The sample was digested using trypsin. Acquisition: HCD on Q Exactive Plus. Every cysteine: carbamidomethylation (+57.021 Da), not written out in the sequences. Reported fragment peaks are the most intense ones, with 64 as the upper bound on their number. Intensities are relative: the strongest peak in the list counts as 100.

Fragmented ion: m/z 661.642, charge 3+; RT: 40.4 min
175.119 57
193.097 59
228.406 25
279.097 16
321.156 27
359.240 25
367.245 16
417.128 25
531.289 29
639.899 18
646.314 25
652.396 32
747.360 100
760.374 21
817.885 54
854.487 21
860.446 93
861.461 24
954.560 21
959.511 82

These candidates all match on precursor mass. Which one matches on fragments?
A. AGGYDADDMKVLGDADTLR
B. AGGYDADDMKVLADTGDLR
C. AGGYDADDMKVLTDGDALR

Answer: C (AGGYDADDMKVLTDGDALR). The matched b and y ions number 6 for A, 6 for B and 9 for C.

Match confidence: 0.99
Fragment matches: {"175.12": "y1", "279.10": "YD internal", "359.24": "y3", "417.13": "DADD internal", "531.29": "y5", "646.31": "y6", "747.36": "y7", "760.37": "y14 2+", "817.89": "y15 2+", "860.45": "y8", "959.51": "y9"}